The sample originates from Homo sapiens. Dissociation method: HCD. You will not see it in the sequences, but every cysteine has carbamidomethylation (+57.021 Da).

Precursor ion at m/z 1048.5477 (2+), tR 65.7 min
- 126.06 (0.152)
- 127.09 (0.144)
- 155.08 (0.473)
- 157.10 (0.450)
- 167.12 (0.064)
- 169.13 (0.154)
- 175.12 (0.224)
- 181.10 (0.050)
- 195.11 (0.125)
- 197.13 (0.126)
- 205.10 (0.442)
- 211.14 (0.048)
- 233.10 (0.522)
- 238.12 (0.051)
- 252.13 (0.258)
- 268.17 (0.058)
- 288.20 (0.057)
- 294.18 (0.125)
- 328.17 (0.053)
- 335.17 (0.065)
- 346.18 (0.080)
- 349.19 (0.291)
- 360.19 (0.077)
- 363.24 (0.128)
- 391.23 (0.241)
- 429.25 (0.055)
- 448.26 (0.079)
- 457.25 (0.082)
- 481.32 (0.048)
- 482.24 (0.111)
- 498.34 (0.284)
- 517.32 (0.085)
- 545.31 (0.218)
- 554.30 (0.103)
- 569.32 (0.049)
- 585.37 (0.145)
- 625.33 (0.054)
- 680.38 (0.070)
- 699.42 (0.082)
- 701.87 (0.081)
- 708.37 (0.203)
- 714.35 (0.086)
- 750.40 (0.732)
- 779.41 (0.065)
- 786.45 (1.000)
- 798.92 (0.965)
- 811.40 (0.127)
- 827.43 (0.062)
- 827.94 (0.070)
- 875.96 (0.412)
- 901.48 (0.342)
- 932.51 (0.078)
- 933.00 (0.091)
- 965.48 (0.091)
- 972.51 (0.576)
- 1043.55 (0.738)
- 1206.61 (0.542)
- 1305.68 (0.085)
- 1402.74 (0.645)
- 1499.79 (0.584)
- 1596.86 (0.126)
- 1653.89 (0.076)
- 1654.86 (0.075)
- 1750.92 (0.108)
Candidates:
1. TMLPGPPPVYAADSNSPLLR: 99%
Modified residues: none
Molecular formula: C94H150N24O28S
Matched intensity: 84%
Backbone bonds with an ion: 17 of 19
Species: Homo sapiens
Fragment annotation: 127.09 is internal PG-CO, 155.08 is internal PG, 167.12 is internal PP-CO, 169.13 is internal PV-CO, 175.12 is y1, 195.11 is internal PP, 197.13 is internal PV, 205.10 is a2, 211.14 is internal LP, 233.10 is b2, 252.13 is internal PGP, 268.17 is internal LPG, 288.20 is y2, 294.18 is internal PPV, 328.17 is b3-H2O, 346.18 is b3, 349.19 is internal PGPP, 360.19 is internal PVY, 391.23 is internal PPPV, 457.25 is internal PPVY, 481.32 is y4-NH3, 482.24 is b5-H2O, 498.34 is y4, 545.31 is internal PGPPPV, 554.30 is internal PPPVY, 585.37 is y5, 625.33 is internal PPPVYA, 699.42 is y6, 701.87 is y13 2+, 750.40 is y14 2+, 786.45 is y7, 798.92 is y15 2+, 827.43 is y16 2+, 875.96 is y17 2+, 901.48 is y8, 932.51 is y18 2+, 972.51 is y9, 1043.55 is y10, 1206.61 is y11, 1305.68 is y12, 1402.74 is y13, 1499.79 is y14, 1750.92 is y17